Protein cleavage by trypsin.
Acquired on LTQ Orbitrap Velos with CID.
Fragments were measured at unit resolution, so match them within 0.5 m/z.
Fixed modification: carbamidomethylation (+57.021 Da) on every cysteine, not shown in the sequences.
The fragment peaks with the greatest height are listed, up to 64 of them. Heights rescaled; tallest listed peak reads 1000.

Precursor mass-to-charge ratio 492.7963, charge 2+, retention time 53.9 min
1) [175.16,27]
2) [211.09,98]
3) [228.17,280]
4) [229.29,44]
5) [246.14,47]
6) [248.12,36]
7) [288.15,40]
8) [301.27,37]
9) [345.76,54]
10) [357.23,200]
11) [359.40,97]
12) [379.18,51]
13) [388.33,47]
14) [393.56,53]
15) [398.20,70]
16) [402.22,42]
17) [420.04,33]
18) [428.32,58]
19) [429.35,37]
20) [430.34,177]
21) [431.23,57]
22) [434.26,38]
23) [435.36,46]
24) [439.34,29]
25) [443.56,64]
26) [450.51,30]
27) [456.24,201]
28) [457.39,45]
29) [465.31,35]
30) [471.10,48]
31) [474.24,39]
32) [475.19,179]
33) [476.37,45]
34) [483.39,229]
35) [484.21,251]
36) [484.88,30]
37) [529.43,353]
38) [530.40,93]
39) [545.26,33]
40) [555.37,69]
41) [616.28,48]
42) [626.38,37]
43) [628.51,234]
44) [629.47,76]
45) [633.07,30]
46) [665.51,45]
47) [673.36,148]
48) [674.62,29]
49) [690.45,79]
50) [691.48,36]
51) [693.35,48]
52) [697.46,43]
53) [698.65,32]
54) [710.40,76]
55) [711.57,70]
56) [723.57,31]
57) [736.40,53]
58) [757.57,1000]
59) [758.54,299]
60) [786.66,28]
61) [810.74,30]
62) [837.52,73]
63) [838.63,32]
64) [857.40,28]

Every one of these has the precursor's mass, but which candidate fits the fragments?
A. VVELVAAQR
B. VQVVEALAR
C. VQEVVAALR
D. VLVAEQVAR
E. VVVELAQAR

The answer is C. Matched fragment ions of the b and y series: 5 for A, 11 for B, 16 for C, 6 for D and 6 for E.

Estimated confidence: 0.99
Interpreted peaks: 757.57: y7 | 529.43: y5 | 758.54: y7 isotope | 228.17: b2 | 628.51: y6 | 456.24: b4 | 357.23: b3 | 430.34: y4 | 211.09: b2-NH3 | 359.40: y3 | 530.40: y5 isotope | 629.47: y6 isotope | 555.37: b5 | 428.32: a4 | 431.23: y4 isotope | 457.39: b4 isotope | 697.46: b7 | 626.38: b6 | 439.34: b4-NH3 | 175.16: y1